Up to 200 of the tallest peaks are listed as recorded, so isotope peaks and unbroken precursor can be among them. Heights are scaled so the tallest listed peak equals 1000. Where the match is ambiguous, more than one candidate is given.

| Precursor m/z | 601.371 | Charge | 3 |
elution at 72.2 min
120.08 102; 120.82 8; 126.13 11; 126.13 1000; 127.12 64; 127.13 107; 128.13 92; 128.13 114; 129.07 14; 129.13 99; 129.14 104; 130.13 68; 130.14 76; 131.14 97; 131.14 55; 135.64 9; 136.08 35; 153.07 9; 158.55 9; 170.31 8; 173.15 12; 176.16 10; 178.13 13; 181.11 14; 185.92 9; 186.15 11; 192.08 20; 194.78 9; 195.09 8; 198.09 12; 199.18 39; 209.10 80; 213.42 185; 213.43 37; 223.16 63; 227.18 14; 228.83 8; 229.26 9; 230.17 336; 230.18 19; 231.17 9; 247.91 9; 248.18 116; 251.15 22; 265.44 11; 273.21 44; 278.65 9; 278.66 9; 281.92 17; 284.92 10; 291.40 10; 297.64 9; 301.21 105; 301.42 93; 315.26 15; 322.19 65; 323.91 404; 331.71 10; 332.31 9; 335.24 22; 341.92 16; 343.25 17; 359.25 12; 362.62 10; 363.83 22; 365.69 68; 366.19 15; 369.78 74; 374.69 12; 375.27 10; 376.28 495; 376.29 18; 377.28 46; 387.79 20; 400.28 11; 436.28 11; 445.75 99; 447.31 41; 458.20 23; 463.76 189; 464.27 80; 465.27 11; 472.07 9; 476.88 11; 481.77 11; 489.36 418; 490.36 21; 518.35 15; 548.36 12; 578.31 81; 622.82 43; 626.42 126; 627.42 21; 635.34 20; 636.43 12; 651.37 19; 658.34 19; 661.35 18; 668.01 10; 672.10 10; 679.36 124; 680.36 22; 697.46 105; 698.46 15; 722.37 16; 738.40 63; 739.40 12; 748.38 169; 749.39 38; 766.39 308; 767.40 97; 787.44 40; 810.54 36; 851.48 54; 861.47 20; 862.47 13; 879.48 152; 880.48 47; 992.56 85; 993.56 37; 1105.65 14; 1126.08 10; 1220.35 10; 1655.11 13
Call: (tmt)-AYNTSILLAHLK(tmt)
P(correct): 0.99
Other candidates: none
Calculated monoisotopic mass: 1801.0867 Da | Share of listed intensity explained: 72% | Bonds covered: 11 of 11 | Protein's organism: Mus musculus | Order not shown by the fragments: none
Fragment ions:
126.13: reporter ion
126.13: reporter ion
127.12: reporter ion
127.13: reporter ion
128.13: reporter ion
128.13: reporter ion
129.13: reporter ion
129.14: reporter ion
130.13: reporter ion
130.14: reporter ion
131.14: reporter ion
131.14: reporter ion
136.08: imm Y
181.11: internal-AH-CO
199.18: internal-IL-CO
209.10: internal-AH
223.16: internal-HL-CO
227.18: internal-IL
230.17: cleaved tag
231.17: cleaved tag isotope
251.15: internal-HL
273.21: a1
301.21: b1
322.19: internal-LAH
359.25: y1-NH3
376.28: y1
377.28: y1 isotope
436.28: a2
464.27: b2
465.27: b2 isotope
489.36: y2
490.36: y2 isotope
578.31: b3
626.42: y3
627.42: y3 isotope
651.37: a4
661.35: b4-H2O
679.36: b4
680.36: b4 isotope
697.46: y4
698.46: y4 isotope
738.40: a5
739.40: a5 isotope
748.38: b5-H2O
749.39: b5-H2O isotope
766.39: b5
767.40: b5 isotope
810.54: y5
851.48: a6
861.47: b6-H2O
862.47: b6-H2O isotope
879.48: b6
880.48: b6 isotope
992.56: b7
993.56: b7 isotope
1105.65: b8

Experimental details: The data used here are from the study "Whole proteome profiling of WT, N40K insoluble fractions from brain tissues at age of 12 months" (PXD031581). The sample was taken from Mus musculus. Insoluble proteome of hippocampus from 12-month-old wild-type and N40K transgenic mice (splicing-related Alzheimer's disease model) was profiled to find protein changes in insoluble fractions. Samples were TMT-multiplexed and fractionated by basic pH reverse-phase chromatography before LC-MS/MS. Proteins were cut into peptides with trypsin. Data were collected with HCD fragmentation on Q Exactive HF.